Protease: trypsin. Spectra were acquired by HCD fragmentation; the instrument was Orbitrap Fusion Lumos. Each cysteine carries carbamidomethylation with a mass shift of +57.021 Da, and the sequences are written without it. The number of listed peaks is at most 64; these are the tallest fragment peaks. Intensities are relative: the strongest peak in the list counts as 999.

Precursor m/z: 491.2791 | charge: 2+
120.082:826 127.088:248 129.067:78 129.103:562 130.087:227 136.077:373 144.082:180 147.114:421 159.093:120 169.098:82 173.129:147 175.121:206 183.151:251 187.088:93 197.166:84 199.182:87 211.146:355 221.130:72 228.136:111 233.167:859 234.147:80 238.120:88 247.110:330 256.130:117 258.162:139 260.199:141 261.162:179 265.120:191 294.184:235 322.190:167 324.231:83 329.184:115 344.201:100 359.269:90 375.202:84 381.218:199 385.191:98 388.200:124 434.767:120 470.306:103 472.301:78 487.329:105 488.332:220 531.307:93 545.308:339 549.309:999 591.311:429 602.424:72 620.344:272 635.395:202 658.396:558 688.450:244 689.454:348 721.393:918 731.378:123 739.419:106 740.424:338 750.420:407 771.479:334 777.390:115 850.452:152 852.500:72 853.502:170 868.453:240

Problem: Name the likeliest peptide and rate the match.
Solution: LFTAPASFK
How sure: 99%
Also possible: none close

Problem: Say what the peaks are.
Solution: 147.114 y1 | 294.184 y2 | 381.218 y3 | 549.309 y5 | 620.344 y6 | 721.393 y7 | 261.162 b2 | 129.103 y1-H2O | 130.087 y1-NH3 | 850.452 y8-H2O | 344.201 b3-H2O | 233.167 a2 | 238.120 int PAS-H2O | 256.130 int PAS | 120.082 imm F

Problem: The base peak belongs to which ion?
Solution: You are looking at y5 at m/z 549.309, which corresponds to the last 5 residues (PASFK), charge 1+.

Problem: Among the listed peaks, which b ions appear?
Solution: b2.

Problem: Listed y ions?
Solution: y1, y2, y3, y5, y6 and y7.

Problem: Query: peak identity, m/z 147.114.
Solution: That's y1 at m/z 147.114, in other words the last residue (K), charge 1+.